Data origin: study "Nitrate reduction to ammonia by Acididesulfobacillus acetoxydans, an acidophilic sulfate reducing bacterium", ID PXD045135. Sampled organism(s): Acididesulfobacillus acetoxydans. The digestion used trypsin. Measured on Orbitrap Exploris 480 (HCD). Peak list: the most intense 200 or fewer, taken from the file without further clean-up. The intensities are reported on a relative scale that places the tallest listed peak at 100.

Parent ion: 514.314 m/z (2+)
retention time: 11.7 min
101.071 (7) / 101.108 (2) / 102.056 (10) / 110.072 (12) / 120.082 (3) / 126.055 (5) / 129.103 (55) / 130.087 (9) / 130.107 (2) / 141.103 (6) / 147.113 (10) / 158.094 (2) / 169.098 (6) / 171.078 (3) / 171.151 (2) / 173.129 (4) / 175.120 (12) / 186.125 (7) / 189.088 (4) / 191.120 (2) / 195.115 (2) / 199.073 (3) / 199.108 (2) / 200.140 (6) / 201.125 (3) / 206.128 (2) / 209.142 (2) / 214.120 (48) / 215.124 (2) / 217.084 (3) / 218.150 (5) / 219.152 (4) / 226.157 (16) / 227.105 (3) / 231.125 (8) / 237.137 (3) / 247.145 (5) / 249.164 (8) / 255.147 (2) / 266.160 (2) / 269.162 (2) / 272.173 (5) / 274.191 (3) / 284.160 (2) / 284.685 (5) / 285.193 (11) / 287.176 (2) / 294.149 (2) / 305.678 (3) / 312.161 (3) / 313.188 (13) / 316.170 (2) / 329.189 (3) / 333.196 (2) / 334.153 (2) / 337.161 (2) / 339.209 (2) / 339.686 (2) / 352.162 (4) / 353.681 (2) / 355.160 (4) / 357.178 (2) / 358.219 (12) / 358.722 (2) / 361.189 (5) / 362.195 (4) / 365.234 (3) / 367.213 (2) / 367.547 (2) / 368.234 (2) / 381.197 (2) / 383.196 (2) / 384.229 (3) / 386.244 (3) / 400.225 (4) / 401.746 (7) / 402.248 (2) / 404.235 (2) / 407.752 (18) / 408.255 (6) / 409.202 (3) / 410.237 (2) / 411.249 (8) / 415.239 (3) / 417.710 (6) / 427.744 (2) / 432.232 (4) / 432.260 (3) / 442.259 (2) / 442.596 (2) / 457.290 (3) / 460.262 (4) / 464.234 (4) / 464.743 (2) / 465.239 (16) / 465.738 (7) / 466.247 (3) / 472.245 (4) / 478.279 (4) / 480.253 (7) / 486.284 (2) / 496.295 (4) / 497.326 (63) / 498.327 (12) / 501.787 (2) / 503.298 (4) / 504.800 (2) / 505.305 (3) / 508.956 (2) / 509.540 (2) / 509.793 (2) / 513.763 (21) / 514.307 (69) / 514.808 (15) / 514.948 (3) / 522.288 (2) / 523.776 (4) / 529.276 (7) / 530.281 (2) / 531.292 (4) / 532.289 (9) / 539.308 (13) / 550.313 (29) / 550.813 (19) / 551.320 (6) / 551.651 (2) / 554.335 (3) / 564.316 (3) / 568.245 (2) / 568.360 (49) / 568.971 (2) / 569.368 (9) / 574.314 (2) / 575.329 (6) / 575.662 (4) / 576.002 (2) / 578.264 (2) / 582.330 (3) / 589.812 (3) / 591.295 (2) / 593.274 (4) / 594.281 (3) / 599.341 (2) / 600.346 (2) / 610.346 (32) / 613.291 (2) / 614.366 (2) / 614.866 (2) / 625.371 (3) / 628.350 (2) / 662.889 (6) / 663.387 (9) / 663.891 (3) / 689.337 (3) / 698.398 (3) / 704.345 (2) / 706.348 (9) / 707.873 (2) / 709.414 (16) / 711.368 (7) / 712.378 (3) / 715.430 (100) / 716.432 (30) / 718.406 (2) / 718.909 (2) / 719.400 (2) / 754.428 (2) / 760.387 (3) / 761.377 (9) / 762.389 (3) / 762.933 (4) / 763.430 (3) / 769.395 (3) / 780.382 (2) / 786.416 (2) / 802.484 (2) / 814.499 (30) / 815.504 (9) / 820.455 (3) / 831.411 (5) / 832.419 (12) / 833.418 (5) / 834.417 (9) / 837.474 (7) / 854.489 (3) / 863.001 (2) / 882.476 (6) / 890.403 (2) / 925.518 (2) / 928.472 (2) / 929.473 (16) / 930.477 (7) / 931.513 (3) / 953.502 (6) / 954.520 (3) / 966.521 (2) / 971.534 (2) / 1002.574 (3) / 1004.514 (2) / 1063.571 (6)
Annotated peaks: y6 715.430; p++ 514.307; y4 497.326; y5 568.360; b3 214.120; y7 814.499; y6 isotope 716.432; y7++ 407.752; PK internal 226.157; p++ isotope 514.808; b4 313.188; y1 175.120; y6++ 358.219; y4 isotope 498.327; a4 285.193; y7 isotope 815.504; y5 isotope 569.368; a3 186.125; AP internal 169.098; y7++ isotope 408.255; AP-CO internal 141.103; VF internal 247.145; y2 272.173; y5++ 284.685; VF-CO internal 219.152; a6 503.298; b6 531.292; b5 460.262; y8++ 457.290; F immonium 120.082; y6-NH3 698.398; VFAP internal 415.239; p-H2O++ 505.305; a5 432.260; FAP internal 316.170; b7 628.350; y6++ isotope 358.722; b3 isotope 215.124; y1-NH3 158.094; y2-NH3 255.147; K immonium 101.108
Interpretation: GGVVFAPKPR - 0.90
Modified residues: none
Molecular formula: C48H78N14O11
Intensity explained: 44%
Bond coverage: 8 of 9
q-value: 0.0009
From protein: Large ribosomal subunit protein uL4 (rplD, A0A8S0WEH9)
Protein's organism: Acididesulfobacillus acetoxydans
Neutral mass: 1026.613 Da